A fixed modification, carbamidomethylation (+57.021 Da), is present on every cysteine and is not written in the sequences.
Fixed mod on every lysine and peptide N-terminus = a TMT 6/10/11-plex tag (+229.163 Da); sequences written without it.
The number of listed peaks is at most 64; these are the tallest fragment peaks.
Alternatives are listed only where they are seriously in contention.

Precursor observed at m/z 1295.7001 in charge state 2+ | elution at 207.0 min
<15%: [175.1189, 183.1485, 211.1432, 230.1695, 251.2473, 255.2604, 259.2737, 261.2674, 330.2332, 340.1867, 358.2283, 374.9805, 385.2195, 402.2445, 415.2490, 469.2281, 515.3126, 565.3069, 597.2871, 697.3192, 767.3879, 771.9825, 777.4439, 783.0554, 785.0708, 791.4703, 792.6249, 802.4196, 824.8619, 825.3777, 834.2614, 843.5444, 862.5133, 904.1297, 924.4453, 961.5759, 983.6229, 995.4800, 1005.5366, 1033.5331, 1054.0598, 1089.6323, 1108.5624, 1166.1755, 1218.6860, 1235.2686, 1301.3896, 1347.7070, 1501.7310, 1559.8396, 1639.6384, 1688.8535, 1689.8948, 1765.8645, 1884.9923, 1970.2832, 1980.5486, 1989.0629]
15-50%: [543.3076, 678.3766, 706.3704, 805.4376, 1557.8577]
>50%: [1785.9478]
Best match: QGQYVPMPIEEQVAIIYAGVR
Confidence in the match: almost certain, 99%
PTMs: only the fixed ones
Formula: C115[13C]4H189N28[15N]O33S
Theoretical neutral mass: 2589.3828 Da
Intensity explained: 79%
Observed mass: 2589.386 Da
Order taken from the database: P6-M7, P8-I9, A18-V20
Peak identities: 175.1189 = y1, 183.1485 = int. PI-CO, 211.1432 = int. PI, 230.1695 = whole tag, 330.2332 = a1, 340.1867 = int. PIE, 358.2283 = b1, 385.2195 = y4-NH3, 402.2445 = y4, 415.2490 = b2, 469.2281 = int. PIEE, 515.3126 = a3, 543.3076 = b3, 565.3069 = y5, 597.2871 = int. PIEEQ, 678.3766 = a4, 697.3192 = int. PMPIEE, 706.3704 = b4, 777.4439 = a5, 791.4703 = y7, 805.4376 = b5, 862.5133 = y8, 961.5759 = y9, 1005.5366 = a7, 1033.5331 = b7, 1089.6323 = y10, 1108.5624 = y20-NH3(2+), 1218.6860 = y11, 1347.7070 = y12, 1501.7310 = b11, 1557.8577 = y14, 1785.9478 = y16, 1884.9923 = y17

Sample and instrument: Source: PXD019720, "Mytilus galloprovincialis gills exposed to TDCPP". The analysed material came from Mytilus galloprovincialis. The sample: run type: fraction series; material: gills; mixed conditions: control, solvent control (acetone) and TDCPP 10 µg/L at 7 and 28 days; extract: high pH reversed-phase peptide fraction; fraction: fraction 5. The digest was prepared with trypsin. Acquisition was done on LTQ Orbitrap Elite.